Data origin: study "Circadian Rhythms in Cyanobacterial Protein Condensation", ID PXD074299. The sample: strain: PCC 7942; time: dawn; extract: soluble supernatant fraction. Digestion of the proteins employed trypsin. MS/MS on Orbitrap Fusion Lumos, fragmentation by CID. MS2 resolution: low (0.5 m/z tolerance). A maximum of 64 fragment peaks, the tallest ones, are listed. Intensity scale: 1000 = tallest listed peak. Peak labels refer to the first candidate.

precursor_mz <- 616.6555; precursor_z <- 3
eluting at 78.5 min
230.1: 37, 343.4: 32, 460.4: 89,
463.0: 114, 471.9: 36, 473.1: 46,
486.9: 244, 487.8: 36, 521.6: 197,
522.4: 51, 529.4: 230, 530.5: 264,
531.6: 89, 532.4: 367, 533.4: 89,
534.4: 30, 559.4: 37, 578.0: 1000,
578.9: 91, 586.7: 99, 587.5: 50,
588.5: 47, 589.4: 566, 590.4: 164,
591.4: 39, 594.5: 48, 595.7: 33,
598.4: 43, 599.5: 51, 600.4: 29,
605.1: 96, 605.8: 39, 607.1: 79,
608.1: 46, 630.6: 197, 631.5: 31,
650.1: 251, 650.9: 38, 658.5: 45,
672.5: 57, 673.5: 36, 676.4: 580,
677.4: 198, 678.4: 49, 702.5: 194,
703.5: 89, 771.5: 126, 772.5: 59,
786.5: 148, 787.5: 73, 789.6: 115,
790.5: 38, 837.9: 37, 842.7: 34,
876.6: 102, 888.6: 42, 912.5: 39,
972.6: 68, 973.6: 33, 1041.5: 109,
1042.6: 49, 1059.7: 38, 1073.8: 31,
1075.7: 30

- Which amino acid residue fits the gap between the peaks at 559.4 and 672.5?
  The difference is 113.1, which corresponds to leucine or isoleucine (L/I), residue mass 113.1.

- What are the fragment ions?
  532.4 [y4], 589.4 [y5 +G], 676.4 [y6 +S], 789.6 [y7 +L], 876.6 [y8 +S], 559.4 [b3 +[TMT6plex]-EEA], 672.5 [b4 +L], 786.5 [b5 +N], 972.6 [b6 +W], 486.9 [b6^2], 1059.7 [b7 +S], 530.5 [b7^2], 586.7 [b8^2 +L], 630.6 [b9^2 +S], 658.5 [y6-H2O], 771.5 [y7-H2O], 521.6 [b7-H2O^2], 578.0 [b8-H2O^2], 650.1 [b10-H2O^2], 460.4 [a2], 533.4 [y4 M+1], 590.4 [y5 M+1], 677.4 [y6 M+1], 772.5 [y7-H2O M+1], 787.5 [b5 M+1], 790.5 [y7 M+1], 973.6 [b6 M+1]

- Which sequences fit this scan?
  [TMT6plex]-EEALNWSLSGPM[Oxidation]LR
Estimated confidence: 99%
Not ruled out: none found

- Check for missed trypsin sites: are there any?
  Count: 0.